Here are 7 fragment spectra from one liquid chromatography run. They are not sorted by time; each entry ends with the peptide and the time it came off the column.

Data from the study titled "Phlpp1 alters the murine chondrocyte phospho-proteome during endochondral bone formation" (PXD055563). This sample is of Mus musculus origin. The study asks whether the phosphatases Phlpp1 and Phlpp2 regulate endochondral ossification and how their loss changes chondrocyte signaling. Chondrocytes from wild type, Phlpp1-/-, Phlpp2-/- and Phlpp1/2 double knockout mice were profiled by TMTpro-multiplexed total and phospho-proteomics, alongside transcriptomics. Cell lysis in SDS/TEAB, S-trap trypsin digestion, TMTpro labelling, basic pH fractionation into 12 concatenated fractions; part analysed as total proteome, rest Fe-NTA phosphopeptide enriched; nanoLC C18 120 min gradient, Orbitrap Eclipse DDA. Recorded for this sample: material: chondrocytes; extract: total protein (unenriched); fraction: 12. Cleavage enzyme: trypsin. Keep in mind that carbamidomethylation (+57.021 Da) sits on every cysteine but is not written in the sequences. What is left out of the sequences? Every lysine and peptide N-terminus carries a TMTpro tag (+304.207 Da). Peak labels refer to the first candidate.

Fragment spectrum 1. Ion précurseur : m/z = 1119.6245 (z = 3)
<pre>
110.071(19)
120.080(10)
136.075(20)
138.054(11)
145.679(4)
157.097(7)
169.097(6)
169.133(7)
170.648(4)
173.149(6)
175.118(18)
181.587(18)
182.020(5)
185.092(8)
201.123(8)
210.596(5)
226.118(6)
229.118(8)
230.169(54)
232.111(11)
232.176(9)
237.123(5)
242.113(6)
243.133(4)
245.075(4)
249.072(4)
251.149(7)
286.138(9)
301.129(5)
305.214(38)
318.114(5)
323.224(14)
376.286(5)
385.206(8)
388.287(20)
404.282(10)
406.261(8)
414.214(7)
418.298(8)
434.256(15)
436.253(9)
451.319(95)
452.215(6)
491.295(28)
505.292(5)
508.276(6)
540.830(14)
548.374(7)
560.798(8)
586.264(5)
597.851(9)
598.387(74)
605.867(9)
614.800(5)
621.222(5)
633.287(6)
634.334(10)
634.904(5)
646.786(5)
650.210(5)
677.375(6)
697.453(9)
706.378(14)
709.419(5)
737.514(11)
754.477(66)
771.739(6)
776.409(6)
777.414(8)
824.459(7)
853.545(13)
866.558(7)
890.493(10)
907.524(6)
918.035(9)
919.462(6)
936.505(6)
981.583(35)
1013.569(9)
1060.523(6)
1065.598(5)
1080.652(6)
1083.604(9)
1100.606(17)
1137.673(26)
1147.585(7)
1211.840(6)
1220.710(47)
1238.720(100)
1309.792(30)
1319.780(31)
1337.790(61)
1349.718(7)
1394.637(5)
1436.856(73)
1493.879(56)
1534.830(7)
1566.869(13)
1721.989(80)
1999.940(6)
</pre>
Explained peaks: 451.319 y1, 598.387 y2, 697.453 y3, 754.477 y4, 853.545 y5, 1013.569 y6, 1100.606 y7, 737.514 b1, 866.558 b2, 981.583 b3, 491.295 b3^2, 1080.652 b4, 540.830 b4^2, 1137.673 b5, 1238.720 b6, 1337.790 b7, 1436.856 b8, 1493.879 b9, 1721.989 b11, 918.035 b12^2, 1220.710 b6-18, 1319.780 b7-18, 1309.792 a7, 157.097 int(VG), 201.123 int(TV), 229.118 int(ID), 245.075 int(ED), 286.138 int(GID), 385.206 int(VGID), 120.080 imm. F, 136.075 imm. Y, 305.214 tag ion
Best candidate: KEDVGTVVGIDLGTTYSCVGVFK (firm, 99%)
Retention time: 110.0 min

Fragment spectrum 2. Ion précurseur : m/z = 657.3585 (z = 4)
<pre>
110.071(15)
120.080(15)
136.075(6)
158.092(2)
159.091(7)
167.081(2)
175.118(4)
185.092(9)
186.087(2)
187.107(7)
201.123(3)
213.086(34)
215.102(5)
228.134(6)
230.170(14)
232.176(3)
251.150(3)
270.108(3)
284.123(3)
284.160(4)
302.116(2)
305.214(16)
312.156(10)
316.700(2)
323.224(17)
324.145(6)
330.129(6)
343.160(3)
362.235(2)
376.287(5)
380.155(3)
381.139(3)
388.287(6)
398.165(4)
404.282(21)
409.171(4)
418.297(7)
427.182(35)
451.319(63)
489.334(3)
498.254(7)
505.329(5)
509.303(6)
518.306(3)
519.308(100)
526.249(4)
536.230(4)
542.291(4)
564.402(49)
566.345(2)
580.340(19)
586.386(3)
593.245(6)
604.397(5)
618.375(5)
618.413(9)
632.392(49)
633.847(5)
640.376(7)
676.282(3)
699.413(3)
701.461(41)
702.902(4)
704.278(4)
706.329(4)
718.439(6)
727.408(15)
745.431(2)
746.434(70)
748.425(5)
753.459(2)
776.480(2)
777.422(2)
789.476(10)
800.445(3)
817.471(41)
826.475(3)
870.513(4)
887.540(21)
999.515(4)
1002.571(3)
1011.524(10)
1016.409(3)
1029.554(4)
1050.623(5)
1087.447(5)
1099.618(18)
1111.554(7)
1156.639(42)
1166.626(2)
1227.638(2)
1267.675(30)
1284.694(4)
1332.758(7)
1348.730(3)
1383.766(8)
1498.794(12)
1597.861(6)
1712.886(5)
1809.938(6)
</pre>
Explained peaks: 451.319 y1, 564.402 y2, 701.461 y3, 887.540 y4, 1002.571 y5, 1099.618 y6, 1156.639 y7, 1284.694 y8, 1383.766 y9, 1498.794 y10, 1597.861 y11, 1712.886 y12, 1809.938 y13, 404.282 b1, 519.308 b2, 632.392 b3, 746.434 b4, 817.471 b5, 1029.554 b7, 870.513 y4-17, 1267.675 y8-17, 633.847 y8-18^2, 800.445 b5-17, 376.287 a1, 604.397 a3, 718.439 a4, 789.476 a5, 158.092 int(NA-28), 185.092 int(PD-28), 186.087 int(NA), 187.107 int(DV-28), 213.086 int(PD), 215.102 int(DV), 228.134 int(IN), 251.150 int(HL), 270.108 int(GPD), 284.123 int(APD), 312.156 int(PDV), 324.145 int(WH), 330.129 int(DVD), 343.160 int(DIN), 398.165 int(NAPD), 427.182 int(PDVD), 526.249 int(PDVDV), 110.071 imm. H, 159.091 imm. W, 305.214 tag ion
Best candidate: VDINAPDVDVQGPDWHLK (firm, 99%)
Retention time: 96.2 min

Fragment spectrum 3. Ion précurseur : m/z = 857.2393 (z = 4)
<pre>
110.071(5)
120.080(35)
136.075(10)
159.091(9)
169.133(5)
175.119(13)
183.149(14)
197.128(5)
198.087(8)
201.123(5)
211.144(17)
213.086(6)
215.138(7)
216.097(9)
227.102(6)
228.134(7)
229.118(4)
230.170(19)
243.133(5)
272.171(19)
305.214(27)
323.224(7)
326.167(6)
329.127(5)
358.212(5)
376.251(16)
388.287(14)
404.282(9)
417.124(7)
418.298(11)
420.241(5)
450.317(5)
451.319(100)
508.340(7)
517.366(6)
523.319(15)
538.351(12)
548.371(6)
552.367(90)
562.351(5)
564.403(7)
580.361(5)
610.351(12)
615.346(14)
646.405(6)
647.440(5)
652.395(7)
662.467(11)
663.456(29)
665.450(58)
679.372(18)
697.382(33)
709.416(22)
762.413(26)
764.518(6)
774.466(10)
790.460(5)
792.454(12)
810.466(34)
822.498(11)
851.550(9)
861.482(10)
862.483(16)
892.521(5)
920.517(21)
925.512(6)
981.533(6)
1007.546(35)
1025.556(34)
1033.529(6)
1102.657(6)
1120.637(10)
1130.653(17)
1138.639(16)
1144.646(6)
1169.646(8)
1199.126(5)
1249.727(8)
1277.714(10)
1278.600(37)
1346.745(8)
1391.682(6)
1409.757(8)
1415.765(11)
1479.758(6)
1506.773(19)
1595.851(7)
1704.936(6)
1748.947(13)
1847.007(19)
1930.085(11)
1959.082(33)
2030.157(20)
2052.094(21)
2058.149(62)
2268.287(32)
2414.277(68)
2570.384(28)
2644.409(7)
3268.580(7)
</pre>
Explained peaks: 451.319 y1, 552.367 y2, 665.450 y3, 764.518 y4, 851.550 y5, 1144.646 y17^2, 376.251 b1, 523.319 b2, 610.351 b3, 697.382 b4, 810.466 b5, 1025.556 b7, 1138.639 b8, 1479.758 b11, 1748.947 b13, 1959.082 b15, 2058.149 b16, 2268.287 b18, 647.440 y3-18, 679.372 b4-18, 792.454 b5-18, 1007.546 b7-18, 1120.637 b8-18, 2644.409 b21-18, 2030.157 a16, 169.133 int(VP-28), 183.149 int(LP-28), 197.128 int(VP), 198.087 int(NT-18), 201.123 int(SL), 211.144 int(LP), 215.138 int(TL), 216.097 int(NT), 227.102 int(PE), 228.134 int(LN), 229.118 int(DL), 358.212 int(PLF), 120.080 imm. F, 305.214 tag ion
Best candidate: AFSSLNTLPEDLRPIVPLFCSVLTK (firm, 99%)
Likely interfering peptide: FYFVGDEDLLEIIGNSK (3+), giving 538.351 y2, 615.346 b2, 652.395 y3, 709.416 y4, 762.413 b3, 822.498 y5, 861.482 b4, 1033.529 b6
Retention time: 129.6 min

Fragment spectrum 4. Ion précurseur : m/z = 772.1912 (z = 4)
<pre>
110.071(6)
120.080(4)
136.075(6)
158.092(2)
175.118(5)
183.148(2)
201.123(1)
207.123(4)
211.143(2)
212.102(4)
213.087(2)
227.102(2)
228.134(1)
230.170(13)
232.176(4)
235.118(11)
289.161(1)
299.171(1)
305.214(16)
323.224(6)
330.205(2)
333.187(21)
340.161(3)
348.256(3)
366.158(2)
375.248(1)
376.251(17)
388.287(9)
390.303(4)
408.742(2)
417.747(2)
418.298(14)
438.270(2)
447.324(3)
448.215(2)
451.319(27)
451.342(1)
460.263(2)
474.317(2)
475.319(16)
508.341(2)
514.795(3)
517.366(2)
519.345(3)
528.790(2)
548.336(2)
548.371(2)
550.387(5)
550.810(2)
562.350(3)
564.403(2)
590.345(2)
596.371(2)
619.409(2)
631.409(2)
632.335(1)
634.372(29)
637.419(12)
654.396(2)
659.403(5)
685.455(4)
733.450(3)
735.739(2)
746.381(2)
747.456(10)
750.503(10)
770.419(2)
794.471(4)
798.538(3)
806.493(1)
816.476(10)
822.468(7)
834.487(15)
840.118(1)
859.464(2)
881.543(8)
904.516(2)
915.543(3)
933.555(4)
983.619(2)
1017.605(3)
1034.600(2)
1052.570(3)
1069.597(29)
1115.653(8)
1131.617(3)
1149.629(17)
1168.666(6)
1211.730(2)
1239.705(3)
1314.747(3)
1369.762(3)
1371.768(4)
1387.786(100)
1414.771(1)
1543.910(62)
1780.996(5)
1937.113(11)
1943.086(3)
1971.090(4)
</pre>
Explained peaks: 451.319 y1, 550.387 y2, 637.419 y3, 750.503 y4, 881.543 y5, 1115.653 y7, 1937.113 y11, 418.298 b1, 519.345 b2, 634.372 b3, 747.456 b4, 834.487 b5, 933.555 b6, 1034.600 b7, 1149.629 b8, 904.516 b11^2, 1971.090 b12, 735.739 b14^3, 619.409 y3-18, 816.476 b5-18, 915.543 b6-18, 1131.617 b8-18, 390.303 a1, 806.493 a5, 1943.086 a12, 366.158 int(PHM), 659.403 int(PEK), 822.468 int(PEKY), 110.071 imm. H, 136.075 imm. Y, 305.214 tag ion
Best candidate: LTDISVTDPEKYPHMLSVK (firm, 99%)
Retention time: 96.6 min

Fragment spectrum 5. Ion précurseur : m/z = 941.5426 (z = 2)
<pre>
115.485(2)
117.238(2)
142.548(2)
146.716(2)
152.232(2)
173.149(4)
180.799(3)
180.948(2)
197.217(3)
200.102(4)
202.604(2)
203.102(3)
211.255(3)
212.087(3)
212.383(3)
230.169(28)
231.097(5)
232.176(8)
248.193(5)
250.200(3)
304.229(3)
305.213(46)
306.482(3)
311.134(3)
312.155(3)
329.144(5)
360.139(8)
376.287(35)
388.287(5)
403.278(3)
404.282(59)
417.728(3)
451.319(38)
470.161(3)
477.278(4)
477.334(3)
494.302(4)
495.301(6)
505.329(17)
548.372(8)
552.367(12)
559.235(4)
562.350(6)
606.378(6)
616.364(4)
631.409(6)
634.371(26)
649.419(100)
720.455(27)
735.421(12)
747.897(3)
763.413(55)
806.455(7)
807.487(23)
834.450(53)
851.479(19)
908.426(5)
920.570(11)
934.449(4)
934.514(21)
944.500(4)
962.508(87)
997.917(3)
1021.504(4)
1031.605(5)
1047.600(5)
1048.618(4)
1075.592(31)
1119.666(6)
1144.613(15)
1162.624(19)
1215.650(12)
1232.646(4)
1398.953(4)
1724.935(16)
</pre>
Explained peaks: 451.319 y1, 552.367 y2, 649.419 y3, 720.455 y4, 807.487 y5, 920.570 y6, 1119.666 y8, 404.282 b1, 505.329 b2, 634.371 b3, 763.413 b4, 834.450 b5, 962.508 b6, 1075.592 b7, 1162.624 b8, 631.409 y3-18, 1031.605 y7-17, 616.364 b3-18, 944.500 b6-18, 1144.613 b8-18, 1215.650 b9-18, 376.287 a1, 477.334 a2, 606.378 a3, 735.421 a4, 806.455 a5, 934.514 a6, 1047.600 a7, 200.102 int(AQ), 203.102 int(TE-28), 231.097 int(TE), 311.134 int(EAQ-18), 329.144 int(EAQ), 360.139 int(TEE), 305.213 tag ion
Best candidate: VTEEAQISAPTK (firm, 99%)
Retention time: 66.5 min

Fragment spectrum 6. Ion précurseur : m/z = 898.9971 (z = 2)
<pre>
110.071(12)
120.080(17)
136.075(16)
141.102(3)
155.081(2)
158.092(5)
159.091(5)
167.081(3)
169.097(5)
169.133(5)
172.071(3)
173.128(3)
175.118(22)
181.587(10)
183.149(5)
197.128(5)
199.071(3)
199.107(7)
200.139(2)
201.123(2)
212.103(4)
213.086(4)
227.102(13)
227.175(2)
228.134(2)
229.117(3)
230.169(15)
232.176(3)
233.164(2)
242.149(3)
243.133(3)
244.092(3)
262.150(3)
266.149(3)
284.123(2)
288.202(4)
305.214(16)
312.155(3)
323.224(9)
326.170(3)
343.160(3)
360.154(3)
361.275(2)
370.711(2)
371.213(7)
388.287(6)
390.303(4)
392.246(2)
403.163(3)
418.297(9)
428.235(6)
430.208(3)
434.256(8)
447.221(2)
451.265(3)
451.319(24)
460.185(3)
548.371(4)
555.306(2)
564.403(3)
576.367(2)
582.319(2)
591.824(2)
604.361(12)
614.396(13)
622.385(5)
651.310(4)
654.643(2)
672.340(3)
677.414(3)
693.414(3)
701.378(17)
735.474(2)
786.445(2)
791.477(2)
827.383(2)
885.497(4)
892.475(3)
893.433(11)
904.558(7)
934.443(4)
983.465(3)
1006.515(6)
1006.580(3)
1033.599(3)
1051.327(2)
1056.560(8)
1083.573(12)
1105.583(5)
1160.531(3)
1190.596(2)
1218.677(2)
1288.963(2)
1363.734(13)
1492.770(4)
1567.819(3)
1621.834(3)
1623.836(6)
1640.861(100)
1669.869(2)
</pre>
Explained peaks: 175.118 y1, 288.202 y2, 451.265 y3, 791.477 y6, 904.558 y7, 1033.599 y8, 1363.734 y11, 434.256 b1, 651.310 b3, 893.433 b5, 1006.515 b6, 1105.583 b7, 1218.677 b8, 158.092 y1-17, 1492.770 b10-17, 136.075 imm. Y, 305.214 tag ion
Best candidate: EGCLEIVLQYLR (firm, 99%)
Retention time: 122.7 min

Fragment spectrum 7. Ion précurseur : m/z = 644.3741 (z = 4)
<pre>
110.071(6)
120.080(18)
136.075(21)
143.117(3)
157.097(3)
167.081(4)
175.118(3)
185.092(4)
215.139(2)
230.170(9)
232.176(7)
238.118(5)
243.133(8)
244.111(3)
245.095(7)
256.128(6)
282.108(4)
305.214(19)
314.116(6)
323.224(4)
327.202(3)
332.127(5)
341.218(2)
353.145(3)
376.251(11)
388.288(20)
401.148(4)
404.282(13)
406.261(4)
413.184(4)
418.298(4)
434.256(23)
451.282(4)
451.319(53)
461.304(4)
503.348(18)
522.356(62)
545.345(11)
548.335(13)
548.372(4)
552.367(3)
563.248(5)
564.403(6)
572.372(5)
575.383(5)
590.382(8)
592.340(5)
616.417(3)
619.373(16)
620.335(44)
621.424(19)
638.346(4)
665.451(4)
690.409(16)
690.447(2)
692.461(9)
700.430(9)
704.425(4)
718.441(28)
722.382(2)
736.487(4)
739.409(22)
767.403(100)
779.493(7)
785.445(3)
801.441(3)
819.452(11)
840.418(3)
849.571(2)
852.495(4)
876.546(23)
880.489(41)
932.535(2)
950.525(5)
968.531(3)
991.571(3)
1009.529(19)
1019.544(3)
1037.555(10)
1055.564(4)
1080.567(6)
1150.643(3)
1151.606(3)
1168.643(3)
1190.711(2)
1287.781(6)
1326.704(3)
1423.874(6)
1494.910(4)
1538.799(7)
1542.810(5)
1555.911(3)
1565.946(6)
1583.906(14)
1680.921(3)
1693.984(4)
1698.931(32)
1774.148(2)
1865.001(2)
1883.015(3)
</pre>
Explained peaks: 451.319 y1, 522.356 y2, 621.424 y3, 692.461 y4, 779.493 y5, 876.546 y6, 991.571 y7, 1423.874 y8, 1494.910 y9, 1565.946 y10, 434.256 b1, 620.335 b2, 767.403 b3, 880.489 b4, 1009.529 b5, 1080.567 b6, 1151.606 b7, 1583.906 b8, 1698.931 b9, 1883.015 b11, 1680.921 b9-18, 1865.001 b11-18, 968.531 b12-18^2, 406.261 a1, 592.340 a2, 739.409 a3, 852.495 a4, 1555.911 a8, 157.097 int(PS-28), 167.081 int(PS-18), 185.092 int(PS), 215.139 int(LE-28), 238.118 int(PSA-18), 243.133 int(LE), 256.128 int(PSA), 548.335 int(KD), 575.383 int(AAK), 619.373 int(AKD), 690.409 int(AAKD), 704.425 int(EAAK), 120.080 imm. F, 305.214 tag ion
Best candidate: EWFLEAAKDPSAVAK (firm, 99%)
Retention time: 101.1 min